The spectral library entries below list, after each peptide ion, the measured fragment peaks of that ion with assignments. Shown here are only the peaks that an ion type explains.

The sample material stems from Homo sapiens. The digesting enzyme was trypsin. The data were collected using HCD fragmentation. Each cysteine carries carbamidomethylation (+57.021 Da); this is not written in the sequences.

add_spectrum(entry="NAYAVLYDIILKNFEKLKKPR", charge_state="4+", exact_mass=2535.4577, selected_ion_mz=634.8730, x=[175.119, 185.165, 186.088, 199.180, 201.124, 207.113, 213.160, 227.176, 229.119, 235.108, 240.134, 242.186, 249.161, 257.190, 258.146, 272.172, 277.155, 279.097, 284.197, 306.145, 331.138, 332.124, 334.178, 342.204, 349.150, 392.182, 400.268, 403.156, 420.185, 455.285, 491.248, 502.229, 505.265, 523.329, 528.364, 580.351, 632.347, 641.446, 644.398, 673.414, 700.942, 706.432, 730.110, 757.484, 769.543, 784.474, 814.032, 871.538, 898.582, 953.075, 1009.622, 1045.654, 1142.685, 1159.694, 1287.791, 1400.894], int=[28, 32, 73, 19, 24, 72, 34, 8, 22, 96, 19, 10, 32, 9, 9, 46, 10, 22, 24, 10, 6, 26, 38, 10, 69, 69, 31, 6, 8, 8, 7, 9, 30, 7, 37, 10, 8, 47, 22, 38, 59, 7, 6, 59, 29, 7, 26, 50, 23, 100, 48, 17, 9, 61, 48, 30], ann=["y1", "int(VL-CO)", "b2", "int(II-CO)", "int(DI-CO)", "int(AY-CO)", "int(VL)", "int(II)", "int(DI)", "int(AY)", "int(EK-H2O)", "int(LK)", "int(LY-CO)", "y6+++", "int(EK)", "y2", "int(LY)", "int(YD)", "int(AVL)", "int(AYA)", "b3-H2O", "b3-NH3", "int(YAV)", "int(DII)", "b3", "int(LYD)", "y3", "b4-NH3", "b4", "int(DIIL)", "int(VLYD)", "b5-NH3", "int(LYDI)", "y8++", "y4", "y9++", "b6", "y5", "y10++", "y16+++", "y11++", "y17+++", "y18+++", "y12++", "y6", "y19+++", "y13++", "y14++", "y7", "y15++", "y16++", "y8", "y9-NH3", "y9", "y10", "y11"])
Assignment confidence: near certain